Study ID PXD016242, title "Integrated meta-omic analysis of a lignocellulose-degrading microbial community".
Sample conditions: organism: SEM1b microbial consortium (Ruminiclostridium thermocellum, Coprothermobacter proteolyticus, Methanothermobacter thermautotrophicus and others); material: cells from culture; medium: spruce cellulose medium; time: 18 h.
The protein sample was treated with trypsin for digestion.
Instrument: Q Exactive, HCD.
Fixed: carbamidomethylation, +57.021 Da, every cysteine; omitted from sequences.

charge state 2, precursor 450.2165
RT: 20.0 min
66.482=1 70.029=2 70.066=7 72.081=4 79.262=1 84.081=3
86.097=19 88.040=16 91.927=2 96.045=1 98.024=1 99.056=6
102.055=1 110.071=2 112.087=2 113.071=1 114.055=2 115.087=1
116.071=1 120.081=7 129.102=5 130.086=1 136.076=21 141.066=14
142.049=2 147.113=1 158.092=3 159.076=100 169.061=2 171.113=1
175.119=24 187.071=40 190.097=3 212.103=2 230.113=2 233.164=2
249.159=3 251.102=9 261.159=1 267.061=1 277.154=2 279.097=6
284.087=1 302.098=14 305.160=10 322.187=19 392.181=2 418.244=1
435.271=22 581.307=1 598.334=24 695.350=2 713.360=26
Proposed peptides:
1. DADYIFR	very strong, 99%
Modified residues: none
Molecular formula: C41H58N10O13
Calculated monoisotopic mass: 898.4185 Da
Explained intensity: 85%
Bonds covered: 5 of 6
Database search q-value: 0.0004
From protein: GMP synthase [glutamine-hydrolyzing] (guaA, A3DCD4)
Protein positions: 412-418
Organism: Acetivibrio thermocellus
Precursor neutral mass: 898.418 Da
Residues whose order the peaks leave open: D1-A2
Peaks accounted for:
ion	m/z
y1 +R	175.119
y2 +F	322.187
y3 +I	435.271
y4 +Y	598.334
y5 +D	713.360
b2 +DA	187.071
b3 +D	302.098
y1-NH3	158.092
y2-NH3	305.160
y3-NH3	418.244
y4-NH3	581.307
y5-H2O	695.350
b2-H2O	169.061
b3-H2O	284.087
a1	88.040
a2	159.076
internal-IF-CO	233.164
internal-YI-CO	249.159
internal-DY-CO	251.102
internal-IF	261.159
internal-YI	277.154
internal-DY	279.097
internal-DYI	392.181
imm(L/I)	86.097
imm(R-NH3)	112.087
imm(F)	120.081
imm(Y)	136.076